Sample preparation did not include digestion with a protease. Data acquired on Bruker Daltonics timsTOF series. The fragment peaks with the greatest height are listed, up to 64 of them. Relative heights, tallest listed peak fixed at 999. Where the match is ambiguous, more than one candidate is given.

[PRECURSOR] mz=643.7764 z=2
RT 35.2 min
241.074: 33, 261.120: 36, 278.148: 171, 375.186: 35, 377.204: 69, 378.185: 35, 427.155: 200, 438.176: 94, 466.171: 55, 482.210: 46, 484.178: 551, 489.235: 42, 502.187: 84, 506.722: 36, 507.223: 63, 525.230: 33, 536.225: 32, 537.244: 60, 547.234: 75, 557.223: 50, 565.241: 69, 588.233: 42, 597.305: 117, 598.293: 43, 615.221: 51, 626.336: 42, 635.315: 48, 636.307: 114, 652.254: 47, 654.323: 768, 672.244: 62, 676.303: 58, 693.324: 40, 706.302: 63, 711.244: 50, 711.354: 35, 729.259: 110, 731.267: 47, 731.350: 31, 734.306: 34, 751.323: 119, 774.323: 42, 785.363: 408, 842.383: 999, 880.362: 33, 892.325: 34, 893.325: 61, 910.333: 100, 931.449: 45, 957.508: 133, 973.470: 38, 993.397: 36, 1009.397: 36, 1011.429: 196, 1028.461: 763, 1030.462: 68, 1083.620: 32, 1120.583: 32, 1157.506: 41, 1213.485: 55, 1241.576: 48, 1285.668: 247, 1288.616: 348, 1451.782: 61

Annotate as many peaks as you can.
278.148 (y2 +KM), 597.305 (y5 +GYV), 654.323 (y6 +G), 785.363 (y7 +M), 842.383 (y8 +G), 1028.461 (y9 +W), 1157.506 (y10 +E), 502.187 (b4), 910.333 (b8), 1009.397 (b9 +V), 1011.429 (y9-NH3), 427.155 (b3-H2O), 484.178 (b4-H2O), 615.221 (b5-H2O), 672.244 (b6-H2O), 729.259 (b7-H2O), 892.325 (b8-H2O)

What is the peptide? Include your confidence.
EEWGMGGYVKM
Conf.: 99%

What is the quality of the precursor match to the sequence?
The expected m/z is 643.7808, making the error -6.9 ppm.

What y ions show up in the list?
y2, y5, y6, y7, y8, y9 and y10.

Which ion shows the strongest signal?
You are looking at y8 at m/z 842.383, which corresponds to the last 8 residues (GMGGYVKM), charge 1+.

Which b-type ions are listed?
b4, b8 and b9.